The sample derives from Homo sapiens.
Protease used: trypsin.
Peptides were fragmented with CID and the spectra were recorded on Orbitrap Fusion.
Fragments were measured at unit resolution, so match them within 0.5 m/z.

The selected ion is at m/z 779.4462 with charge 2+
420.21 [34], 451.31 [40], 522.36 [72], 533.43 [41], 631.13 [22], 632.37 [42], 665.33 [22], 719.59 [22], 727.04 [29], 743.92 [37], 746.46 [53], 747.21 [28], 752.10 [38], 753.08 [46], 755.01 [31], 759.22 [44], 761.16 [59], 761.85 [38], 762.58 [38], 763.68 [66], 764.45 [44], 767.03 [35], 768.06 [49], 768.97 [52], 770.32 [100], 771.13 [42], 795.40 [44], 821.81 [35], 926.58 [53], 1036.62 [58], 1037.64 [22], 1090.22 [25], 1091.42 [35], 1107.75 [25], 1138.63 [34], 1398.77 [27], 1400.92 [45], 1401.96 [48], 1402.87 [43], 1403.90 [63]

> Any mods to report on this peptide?
Yes. Reportable: a TMTpro tag on the N-terminus and a TMTpro tag on K9.

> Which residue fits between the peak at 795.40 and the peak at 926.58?
A difference of 131.18 is observed; it matches methionine (M), residue mass 131.04.

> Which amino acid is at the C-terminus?
Lysine, i.e. K.

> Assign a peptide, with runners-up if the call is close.
[+304.2071]-DLVMGTDAK[+304.2071]
Probability: 0.99

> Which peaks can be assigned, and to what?
770.32 -> parent-18^2 | 522.36 -> y(2) | 1036.62 -> b(7) | 926.58 -> y(6) | 795.40 -> y(5) | 632.37 -> b(3) | 533.43 -> b(2) | 451.31 -> y(1) | 1138.63 -> y(8) | 420.21 -> b(1) | 1107.75 -> b(8) | 1037.64 -> b(7) M+1

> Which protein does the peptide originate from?
Sterol regulatory element-binding protein 2 (SREBF2, Q12772), residues 355 to 363.

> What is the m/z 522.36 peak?
At m/z 522.36 the ion is y(2), which denotes the last 2 residues (AK), charge 1+.